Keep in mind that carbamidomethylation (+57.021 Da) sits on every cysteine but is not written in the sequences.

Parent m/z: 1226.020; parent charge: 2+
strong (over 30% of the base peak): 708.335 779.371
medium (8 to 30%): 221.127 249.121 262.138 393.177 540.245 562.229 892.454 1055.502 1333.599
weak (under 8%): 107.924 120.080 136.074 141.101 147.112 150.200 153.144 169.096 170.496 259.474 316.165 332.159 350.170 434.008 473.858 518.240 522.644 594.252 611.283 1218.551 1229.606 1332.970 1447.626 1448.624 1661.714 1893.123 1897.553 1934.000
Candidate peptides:
1. TFTFDNM(+15.99)MNDYYIAPAFMDK: 50%
2. TFTFDNMM(+15.99)NDYYIAPAFMDK: 50%
The fragments leave the site open.
Observed mass: 2450.025 Da
Explained peaks under the best match: 147.11: y(1), 262.14: y(2), 393.18: y(3), 540.25: y(4), 611.28: y(5), 708.34: y(6), 779.37: y(7), 892.45: y(8), 1055.50: y(9), 1333.60: y(11), 249.12: b(2), 350.17: b(3), 1661.71: y(14)-CH4SO, 332.16: b(3)-H2O, 594.25: b(5)-H2O, 221.13: a(2), 141.10: int. AP-CO, 169.10: int. AP, 316.17: int. PAF, 562.23: int. PAFMD, 120.08: F immonium, 136.07: Y immonium

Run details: Sample from Marchantia polymorpha. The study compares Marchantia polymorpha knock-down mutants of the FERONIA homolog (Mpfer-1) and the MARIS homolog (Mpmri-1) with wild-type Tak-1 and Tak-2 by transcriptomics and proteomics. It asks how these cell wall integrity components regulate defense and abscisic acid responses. The sample: run type: fraction series; material: thallus with rhizoids; pooled conditions: Tak-1, Tak-2, Mpfer-1, Mpmri-1; extract: strong cation exchange fractionation; fraction: SCX fraction 6. enzyme=trypsin. Note that the data were acquired on Q Exactive Plus with HCD fragmentation.